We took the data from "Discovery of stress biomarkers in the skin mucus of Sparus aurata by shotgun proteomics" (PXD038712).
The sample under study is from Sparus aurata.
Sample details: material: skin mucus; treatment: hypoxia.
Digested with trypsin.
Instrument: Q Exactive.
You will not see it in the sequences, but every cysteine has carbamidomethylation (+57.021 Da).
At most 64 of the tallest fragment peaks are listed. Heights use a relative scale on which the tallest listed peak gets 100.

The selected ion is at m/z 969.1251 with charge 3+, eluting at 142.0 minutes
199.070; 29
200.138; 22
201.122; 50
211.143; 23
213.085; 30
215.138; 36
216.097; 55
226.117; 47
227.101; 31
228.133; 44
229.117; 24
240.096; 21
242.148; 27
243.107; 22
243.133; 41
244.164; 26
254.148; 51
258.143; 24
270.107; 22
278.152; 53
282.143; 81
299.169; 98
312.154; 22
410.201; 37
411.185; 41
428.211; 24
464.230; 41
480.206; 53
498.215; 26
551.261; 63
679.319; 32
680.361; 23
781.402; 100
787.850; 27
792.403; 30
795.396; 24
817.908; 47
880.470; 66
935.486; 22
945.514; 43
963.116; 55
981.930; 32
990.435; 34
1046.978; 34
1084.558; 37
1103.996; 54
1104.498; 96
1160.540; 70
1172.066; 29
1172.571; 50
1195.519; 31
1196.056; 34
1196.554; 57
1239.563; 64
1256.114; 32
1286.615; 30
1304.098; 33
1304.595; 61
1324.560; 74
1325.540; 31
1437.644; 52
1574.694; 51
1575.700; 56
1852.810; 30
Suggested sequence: QGLESALNIQNYHLECNEIQSWMK [99%]
Mods: only the fixed ones
Formula: C125H193N35O41S2
Calculated monoisotopic mass: 2904.3535 Da
Precursor mass error: +0.0 ppm
Cleavages seen: 16 of 23
Protein match: Spectrin beta chain (SPTBN2, A0A671YL46)
Protein positions: 952-975
Protein's organism: Sparus aurata
Neutral mass: 2904.353 Da
Order not fixed by the main ion series: Q1-L3, Q10-Y12, C16-E18, M23-K24
Fragment annotation: 200.14 is internal-LN-CO; 215.14 is internal-LE-CO; 216.10 is internal-QS; 228.13 is internal-LN; 242.15 is internal-IQ; 243.11 is internal-QN; 243.13 is internal-LE; 278.15 is y2; 282.14 is b3-NH3; 299.17 is b3; 410.20 is b4-H2O; 411.19 is b4-NH3; 428.21 is b4; 464.23 is y3; 498.22 is b5-NH3; 551.26 is y4; 679.32 is y5; 787.85 is y12^2+; 792.40 is y6; 795.40 is b8-H2O; 963.12 is parent-H2O^3+; 981.93 is y15-NH3^2+; 990.44 is y15^2+; 1046.98 is y16^2+; 1104.00 is y17^2+; 1104.50 is y17^2+ iso1; 1160.54 is y18^2+; 1195.52 is y9; 1196.06 is y19^2+; 1196.55 is y19^2+ iso1; 1239.56 is y20^2+; 1304.10 is y21^2+; 1304.60 is y21^2+ iso1; 1324.56 is y10; 1437.64 is y11; 1574.69 is y12; 1575.70 is y12 iso1